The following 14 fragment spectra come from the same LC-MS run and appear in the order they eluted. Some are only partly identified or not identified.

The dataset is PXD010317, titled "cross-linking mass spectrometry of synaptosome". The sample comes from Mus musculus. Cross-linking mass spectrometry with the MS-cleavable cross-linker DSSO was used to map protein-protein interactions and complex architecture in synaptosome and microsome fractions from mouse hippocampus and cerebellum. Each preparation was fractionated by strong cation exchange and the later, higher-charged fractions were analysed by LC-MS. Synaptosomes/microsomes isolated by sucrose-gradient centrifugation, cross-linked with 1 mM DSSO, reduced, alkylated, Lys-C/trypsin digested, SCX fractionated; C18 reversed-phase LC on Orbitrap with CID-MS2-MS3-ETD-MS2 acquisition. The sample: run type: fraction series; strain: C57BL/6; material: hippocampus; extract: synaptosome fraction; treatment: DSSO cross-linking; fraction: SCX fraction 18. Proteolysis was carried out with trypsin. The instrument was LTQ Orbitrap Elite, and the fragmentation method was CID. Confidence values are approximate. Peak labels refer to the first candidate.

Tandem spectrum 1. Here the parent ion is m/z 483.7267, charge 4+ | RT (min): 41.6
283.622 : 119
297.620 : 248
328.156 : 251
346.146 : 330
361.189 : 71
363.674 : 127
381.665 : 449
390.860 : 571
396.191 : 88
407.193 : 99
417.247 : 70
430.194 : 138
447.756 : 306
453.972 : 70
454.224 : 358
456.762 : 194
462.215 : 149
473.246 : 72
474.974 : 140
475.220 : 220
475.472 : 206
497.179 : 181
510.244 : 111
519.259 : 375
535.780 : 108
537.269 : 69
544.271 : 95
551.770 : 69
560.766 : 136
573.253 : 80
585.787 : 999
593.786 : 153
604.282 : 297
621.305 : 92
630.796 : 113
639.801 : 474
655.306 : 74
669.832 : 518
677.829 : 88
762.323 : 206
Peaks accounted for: 585.787 [y10²⁺], 390.860 [y10³⁺], 621.305 [y11²⁺], 669.832 [y12²⁺], 497.179 [b4], 297.620 [b5²⁺], 346.146 [b6²⁺], 762.323 [b7], 381.665 [b7²⁺], 430.194 [b8²⁺], 407.193 [internal DPPP]
Peptide matches: {"HM[Oxidation]DPPPAPMQDRSPSPR": "probable"}

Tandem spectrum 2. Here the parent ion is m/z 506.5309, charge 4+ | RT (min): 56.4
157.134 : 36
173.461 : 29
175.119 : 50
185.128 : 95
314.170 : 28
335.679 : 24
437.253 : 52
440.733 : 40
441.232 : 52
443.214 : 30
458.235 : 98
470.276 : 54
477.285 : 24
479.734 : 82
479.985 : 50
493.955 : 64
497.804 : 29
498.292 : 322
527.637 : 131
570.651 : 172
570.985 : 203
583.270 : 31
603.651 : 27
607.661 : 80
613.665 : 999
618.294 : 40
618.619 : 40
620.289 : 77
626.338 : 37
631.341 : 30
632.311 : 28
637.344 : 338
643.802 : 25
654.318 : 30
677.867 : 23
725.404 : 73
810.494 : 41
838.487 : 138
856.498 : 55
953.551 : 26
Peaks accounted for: 175.119 [y1], 437.253 [y12³⁺], 470.276 [y13³⁺], 493.955 [y14³⁺], 527.637 [y15³⁺], 570.651 [y16³⁺], 613.665 [y17³⁺], 637.344 [y18³⁺], 185.128 [b2], 314.170 [b3], 443.214 [b4], 157.134 [a2], 570.985 [y16³⁺ M+1]
Peptide matches: {"IAEETAVAQRPGGTTRIPR": "probable"}

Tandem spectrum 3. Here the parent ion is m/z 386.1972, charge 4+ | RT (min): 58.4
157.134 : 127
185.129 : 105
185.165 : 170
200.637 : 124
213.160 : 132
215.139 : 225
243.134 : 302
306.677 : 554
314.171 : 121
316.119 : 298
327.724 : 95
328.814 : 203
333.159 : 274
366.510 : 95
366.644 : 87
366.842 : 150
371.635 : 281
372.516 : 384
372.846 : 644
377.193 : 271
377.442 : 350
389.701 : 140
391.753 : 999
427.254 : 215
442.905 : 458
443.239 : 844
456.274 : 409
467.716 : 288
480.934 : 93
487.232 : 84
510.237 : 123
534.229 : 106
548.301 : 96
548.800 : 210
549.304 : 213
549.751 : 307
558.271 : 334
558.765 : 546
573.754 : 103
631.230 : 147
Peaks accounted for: 327.724 [y5²⁺], 391.753 [y7²⁺], 456.274 [y8²⁺], 631.230 [b5], 316.119 [b5²⁺], 371.635 [b6-H2O²⁺]
Peptide matches: {"DRDDEEGAPLLRR": "probable"}

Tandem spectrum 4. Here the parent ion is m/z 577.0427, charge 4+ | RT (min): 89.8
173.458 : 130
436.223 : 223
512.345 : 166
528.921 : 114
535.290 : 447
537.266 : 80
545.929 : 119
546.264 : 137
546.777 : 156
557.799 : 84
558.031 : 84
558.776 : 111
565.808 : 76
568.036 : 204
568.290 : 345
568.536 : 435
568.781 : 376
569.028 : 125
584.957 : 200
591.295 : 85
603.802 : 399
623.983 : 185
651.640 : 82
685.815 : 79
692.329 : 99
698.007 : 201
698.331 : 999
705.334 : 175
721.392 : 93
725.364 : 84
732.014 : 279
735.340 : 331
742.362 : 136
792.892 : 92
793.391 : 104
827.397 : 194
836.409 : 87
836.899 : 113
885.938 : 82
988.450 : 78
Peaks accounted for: 436.223 [y4], 535.290 [y5], 721.392 [y7], 685.815 [b11²⁺], 742.362 [b12²⁺], 792.892 [b13²⁺], 836.409 [b14²⁺], 885.938 [b15²⁺], 623.983 [b16³⁺], 827.397 [b14-H2O²⁺], 793.391 [b13²⁺ M+1]
Peptide matches: {"IKVENQHDYQDITSVVAM[Oxidation]AK": "probable"}

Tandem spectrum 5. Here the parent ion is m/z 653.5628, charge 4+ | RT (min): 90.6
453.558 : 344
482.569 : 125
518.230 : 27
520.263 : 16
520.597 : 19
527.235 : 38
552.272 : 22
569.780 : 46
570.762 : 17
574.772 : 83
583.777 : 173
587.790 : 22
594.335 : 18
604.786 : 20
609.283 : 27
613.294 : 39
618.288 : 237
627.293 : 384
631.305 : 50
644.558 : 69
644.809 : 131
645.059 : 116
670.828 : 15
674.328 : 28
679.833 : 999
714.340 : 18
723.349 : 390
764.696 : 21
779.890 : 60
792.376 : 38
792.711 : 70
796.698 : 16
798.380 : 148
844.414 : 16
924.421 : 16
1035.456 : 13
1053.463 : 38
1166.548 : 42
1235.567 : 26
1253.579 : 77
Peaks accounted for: 552.272 [y9²⁺], 587.790 [y10²⁺], 631.305 [y11²⁺], 679.833 [y12²⁺], 453.558 [y12³⁺], 723.349 [y13²⁺], 482.569 [y13³⁺], 779.890 [y14²⁺], 520.263 [y14³⁺], 844.414 [y15²⁺], 764.696 [y20³⁺], 798.380 [y21³⁺], 924.421 [b8], 1053.463 [b9], 527.235 [b9²⁺], 1166.548 [b10], 583.777 [b10²⁺], 1253.579 [b11], 627.293 [b11²⁺], 670.828 [y12-H2O²⁺], 714.340 [y13-H2O²⁺], 1035.456 [b9-H2O], 518.230 [b9-H2O²⁺], 574.772 [b10-H2O²⁺], 1235.567 [b11-H2O], 618.288 [b11-H2O²⁺], 520.597 [y14³⁺ M+1]
Peptide matches: {"AFTGREFDELSPSAQRDAC[Carbamidomethyl]LNAR": "probable"}

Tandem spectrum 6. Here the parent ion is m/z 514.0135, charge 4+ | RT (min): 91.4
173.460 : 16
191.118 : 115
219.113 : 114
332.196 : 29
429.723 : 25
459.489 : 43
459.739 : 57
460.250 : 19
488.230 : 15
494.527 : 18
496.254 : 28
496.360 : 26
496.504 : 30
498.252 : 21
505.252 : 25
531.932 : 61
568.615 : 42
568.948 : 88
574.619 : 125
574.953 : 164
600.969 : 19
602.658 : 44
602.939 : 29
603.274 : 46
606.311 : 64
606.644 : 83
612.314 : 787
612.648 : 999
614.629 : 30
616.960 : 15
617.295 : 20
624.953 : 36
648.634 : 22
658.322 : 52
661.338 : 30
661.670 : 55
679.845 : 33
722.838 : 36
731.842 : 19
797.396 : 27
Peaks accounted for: 498.252 [y13³⁺], 797.396 [y14²⁺], 531.932 [y14³⁺], 574.619 [y15³⁺], 612.314 [y16³⁺], 459.489 [y16⁴⁺], 661.338 [y17³⁺], 496.254 [y17⁴⁺], 219.113 [b2], 332.196 [b3], 460.250 [b4], 679.845 [b12-H2O²⁺], 191.118 [a2], 459.739 [y16⁴⁺ M+1], 496.504 [y17⁴⁺ M+1], 574.953 [y15³⁺ M+1], 612.648 [y16³⁺ M+1], 661.670 [y17³⁺ M+1]
Peptide matches: {"AFLQTYSHEVSLTADSRK": "probable"}

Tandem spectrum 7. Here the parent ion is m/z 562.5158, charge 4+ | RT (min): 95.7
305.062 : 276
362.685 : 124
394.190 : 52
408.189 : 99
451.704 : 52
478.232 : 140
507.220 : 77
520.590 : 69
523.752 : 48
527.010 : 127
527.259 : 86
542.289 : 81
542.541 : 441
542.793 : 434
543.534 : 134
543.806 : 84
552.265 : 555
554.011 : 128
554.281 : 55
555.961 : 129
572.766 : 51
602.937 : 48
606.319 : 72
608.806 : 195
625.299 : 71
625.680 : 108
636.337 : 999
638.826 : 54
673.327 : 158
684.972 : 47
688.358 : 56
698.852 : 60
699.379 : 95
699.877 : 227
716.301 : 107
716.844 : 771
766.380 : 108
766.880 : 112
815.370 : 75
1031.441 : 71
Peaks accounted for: 523.752 [y8²⁺], 552.265 [y9²⁺], 608.806 [y10²⁺], 673.327 [y11²⁺], 716.844 [y12²⁺], 478.232 [y12³⁺], 766.380 [y13²⁺], 602.937 [y15³⁺], 716.301 [b6], 815.370 [b7], 1031.441 [b9], 766.880 [y13²⁺ M+1]
Peptide matches: {"QALQDC[Carbamidomethyl]VSELGSFEDQHRK": "probable"}

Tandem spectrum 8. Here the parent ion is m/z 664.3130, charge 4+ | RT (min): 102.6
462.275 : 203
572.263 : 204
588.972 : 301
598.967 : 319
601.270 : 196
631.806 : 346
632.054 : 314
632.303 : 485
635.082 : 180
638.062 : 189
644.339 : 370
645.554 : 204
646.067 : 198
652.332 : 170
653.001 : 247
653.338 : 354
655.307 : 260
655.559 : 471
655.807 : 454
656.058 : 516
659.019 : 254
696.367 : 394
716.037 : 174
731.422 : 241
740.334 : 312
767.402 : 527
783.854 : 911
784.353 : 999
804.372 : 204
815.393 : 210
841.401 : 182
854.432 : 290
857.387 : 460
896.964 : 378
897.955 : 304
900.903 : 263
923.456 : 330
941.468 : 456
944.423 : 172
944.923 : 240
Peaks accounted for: 652.332 [y6], 815.393 [y7], 740.334 [y13²⁺], 783.854 [y14²⁺], 857.387 [y15²⁺], 900.903 [y16²⁺], 944.423 [y17²⁺], 696.367 [b6], 767.402 [b7], 854.432 [b8], 941.468 [b9], 923.456 [b9-H2O], 784.353 [y14²⁺ M+1], 944.923 [y17²⁺ M+1]
Peptide matches: {"[Gln->pyro-Glu]-QVLRSEASSFSASHHMTYFEASAK": "probable"}

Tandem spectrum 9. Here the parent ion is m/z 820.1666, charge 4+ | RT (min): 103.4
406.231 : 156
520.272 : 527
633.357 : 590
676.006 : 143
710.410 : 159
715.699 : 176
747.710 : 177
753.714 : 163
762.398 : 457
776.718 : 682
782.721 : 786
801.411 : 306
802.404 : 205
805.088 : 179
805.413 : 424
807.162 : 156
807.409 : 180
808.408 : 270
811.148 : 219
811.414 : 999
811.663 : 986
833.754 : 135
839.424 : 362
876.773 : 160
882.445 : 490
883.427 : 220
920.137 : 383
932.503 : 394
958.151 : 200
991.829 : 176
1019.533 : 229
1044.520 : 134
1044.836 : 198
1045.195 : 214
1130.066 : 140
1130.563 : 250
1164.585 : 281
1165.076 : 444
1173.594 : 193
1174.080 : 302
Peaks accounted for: 406.231 [y4], 520.272 [y5], 633.357 [y6], 762.398 [y7], 932.503 [y9], 1019.533 [y10], 710.410 [b12²⁺], 715.699 [b18³⁺], 1130.066 [b19²⁺], 753.714 [b19³⁺], 1173.594 [b20²⁺], 782.721 [b20³⁺], 839.424 [b22³⁺], 882.445 [b23³⁺], 920.137 [b24³⁺], 958.151 [b25³⁺], 991.829 [b26³⁺], 1044.520 [b28³⁺], 801.411 [y8-H2O], 802.404 [y8-NH3], 1164.585 [b20-H2O²⁺], 1165.076 [b20-NH3²⁺], 1130.563 [b19²⁺ M+1]
Peptide matches: {"IQPLRVQRDEAIYEC[Carbamidomethyl]TATNSLGEINTSAK": "probable"}

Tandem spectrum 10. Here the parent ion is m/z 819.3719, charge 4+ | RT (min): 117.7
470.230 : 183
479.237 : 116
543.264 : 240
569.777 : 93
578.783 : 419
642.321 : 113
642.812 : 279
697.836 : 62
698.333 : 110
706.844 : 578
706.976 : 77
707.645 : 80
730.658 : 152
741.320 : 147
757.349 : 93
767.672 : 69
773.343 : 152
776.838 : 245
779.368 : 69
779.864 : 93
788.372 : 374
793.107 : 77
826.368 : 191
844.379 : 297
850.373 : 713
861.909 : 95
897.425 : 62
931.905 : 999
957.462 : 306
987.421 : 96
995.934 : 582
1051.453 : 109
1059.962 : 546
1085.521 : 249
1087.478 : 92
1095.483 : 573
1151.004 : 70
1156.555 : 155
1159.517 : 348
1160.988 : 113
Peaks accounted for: 741.320 [y12²⁺], 776.838 [y13²⁺], 850.373 [y14²⁺], 931.905 [y15²⁺], 995.934 [y16²⁺], 1059.962 [y17²⁺], 706.976 [y17³⁺], 1095.483 [y18²⁺], 730.658 [y18³⁺], 1159.517 [y19²⁺], 773.343 [y19³⁺], 642.321 [b5], 757.349 [b6], 844.379 [b7], 957.462 [b8], 479.237 [b8²⁺], 1085.521 [b9], 543.264 [b9²⁺], 1156.555 [b10], 578.783 [b10²⁺], 642.812 [b11²⁺], 706.844 [b12²⁺], 788.372 [b13²⁺], 861.909 [b14²⁺], 897.425 [b15²⁺], 987.421 [y16-NH3²⁺], 1051.453 [y17-NH3²⁺], 1151.004 [y19-NH3²⁺], 826.368 [b7-H2O], 470.230 [b8-H2O²⁺], 569.777 [b10-H2O²⁺], 697.836 [b12-H2O²⁺], 698.333 [b12-NH3²⁺], 779.368 [b13-H2O²⁺], 779.864 [b13-NH3²⁺]
Peptide matches: {"RQDLEDSLQAQQYFADANEAESWM[Oxidation]REK": "probable"}

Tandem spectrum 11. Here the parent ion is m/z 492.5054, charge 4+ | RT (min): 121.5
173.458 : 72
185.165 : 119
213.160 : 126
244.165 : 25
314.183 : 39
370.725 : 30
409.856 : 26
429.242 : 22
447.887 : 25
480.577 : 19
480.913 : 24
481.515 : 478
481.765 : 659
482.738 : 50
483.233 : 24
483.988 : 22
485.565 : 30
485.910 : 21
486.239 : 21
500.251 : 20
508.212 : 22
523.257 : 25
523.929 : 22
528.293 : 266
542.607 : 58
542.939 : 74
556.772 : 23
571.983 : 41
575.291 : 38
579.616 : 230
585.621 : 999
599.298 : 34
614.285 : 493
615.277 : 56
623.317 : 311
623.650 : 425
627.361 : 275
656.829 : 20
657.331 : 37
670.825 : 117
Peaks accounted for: 244.165 [y2], 528.293 [y4], 627.361 [y5], 314.183 [y5²⁺], 370.725 [y6²⁺], 542.607 [y14³⁺], 585.621 [y15³⁺], 213.160 [b2], 623.317 [b6], 556.772 [b10²⁺], 614.285 [b11²⁺], 670.825 [b12²⁺], 575.291 [b15³⁺], 185.165 [a2], 542.939 [y14³⁺ M+1]
Peptide matches: {"VLEGHSDFINDLVFHPK": "confident"}

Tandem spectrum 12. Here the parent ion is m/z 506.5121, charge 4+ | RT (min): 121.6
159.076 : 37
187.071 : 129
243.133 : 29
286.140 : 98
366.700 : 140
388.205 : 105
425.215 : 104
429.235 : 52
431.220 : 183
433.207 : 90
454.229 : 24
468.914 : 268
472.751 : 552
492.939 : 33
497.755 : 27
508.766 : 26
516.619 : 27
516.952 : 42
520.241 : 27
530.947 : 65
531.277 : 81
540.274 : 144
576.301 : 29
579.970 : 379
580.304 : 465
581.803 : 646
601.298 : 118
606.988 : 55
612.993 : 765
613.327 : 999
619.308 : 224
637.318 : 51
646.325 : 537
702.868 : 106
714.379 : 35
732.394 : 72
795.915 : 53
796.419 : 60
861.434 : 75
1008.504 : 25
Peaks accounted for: 472.751 [y8²⁺], 581.803 [y10²⁺], 388.205 [y10³⁺], 646.325 [y11²⁺], 431.220 [y11³⁺], 702.868 [y12²⁺], 468.914 [y12³⁺], 795.915 [y14²⁺], 530.947 [y14³⁺], 579.970 [y15³⁺], 612.993 [y16³⁺], 187.071 [b2], 286.140 [b3], 433.207 [b4], 520.241 [b5], 619.308 [b6], 732.394 [b7], 861.434 [b8], 1008.504 [b9], 637.318 [y11-H2O²⁺], 601.298 [b6-H2O], 714.379 [b7-H2O], 159.076 [a2], 243.133 [internal LE], 429.235 [internal SVLE], 531.277 [y14³⁺ M+1], 580.304 [y15³⁺ M+1], 613.327 [y16³⁺ M+1], 796.419 [y14²⁺ M+1]
Peptide matches: {"GEVFSVLEFAPSNHSFKK": "confident"}

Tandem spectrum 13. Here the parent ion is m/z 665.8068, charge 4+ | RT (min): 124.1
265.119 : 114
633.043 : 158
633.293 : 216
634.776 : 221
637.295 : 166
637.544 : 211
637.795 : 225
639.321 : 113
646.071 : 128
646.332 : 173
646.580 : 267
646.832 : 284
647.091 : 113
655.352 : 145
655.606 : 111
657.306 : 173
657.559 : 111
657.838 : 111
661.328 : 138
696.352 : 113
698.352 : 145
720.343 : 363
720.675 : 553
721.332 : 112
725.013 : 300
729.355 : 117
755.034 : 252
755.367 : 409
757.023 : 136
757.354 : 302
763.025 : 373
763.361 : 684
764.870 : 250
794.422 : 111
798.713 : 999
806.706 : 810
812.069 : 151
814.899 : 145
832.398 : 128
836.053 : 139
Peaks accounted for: 729.355 [y11²⁺], 764.870 [y12²⁺], 720.343 [y17³⁺], 763.025 [y18³⁺], 806.706 [y19³⁺], 637.295 [y20⁴⁺], 637.544 [y20⁴⁺ M+1], 637.795 [y20⁴⁺ M+2], 720.675 [y17³⁺ M+1], 763.361 [y18³⁺ M+1]
Peptide matches: {"GGQMQC[Carbamidomethyl]EELVAYLRDESEFRDK": "possible"}

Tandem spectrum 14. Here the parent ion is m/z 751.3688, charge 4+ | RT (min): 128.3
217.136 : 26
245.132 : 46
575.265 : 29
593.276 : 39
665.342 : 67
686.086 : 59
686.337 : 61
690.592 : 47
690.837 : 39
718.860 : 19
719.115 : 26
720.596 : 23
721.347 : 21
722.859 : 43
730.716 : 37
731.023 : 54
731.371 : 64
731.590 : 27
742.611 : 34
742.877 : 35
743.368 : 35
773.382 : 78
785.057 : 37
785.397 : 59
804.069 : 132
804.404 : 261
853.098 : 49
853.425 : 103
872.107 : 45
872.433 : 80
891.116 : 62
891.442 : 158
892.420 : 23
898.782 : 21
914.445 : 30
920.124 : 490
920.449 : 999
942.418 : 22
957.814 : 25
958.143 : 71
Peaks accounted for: 665.342 [y12²⁺], 722.859 [y13²⁺], 773.382 [y14²⁺], 730.716 [y20³⁺], 785.057 [y21³⁺], 804.069 [y22³⁺], 853.098 [y23³⁺], 872.107 [y24³⁺], 891.116 [y25³⁺], 920.124 [y26³⁺], 957.814 [y27³⁺], 245.132 [b2], 593.276 [b6], 575.265 [b6-H2O], 217.136 [a2], 785.397 [y21³⁺ M+1], 804.404 [y22³⁺ M+1], 853.425 [y23³⁺ M+1], 958.143 [y27³⁺ M+1]
Peptide matches: {"MLSGGFGYSPFLSITDGNM[Oxidation]PATRPASRR": "probable"}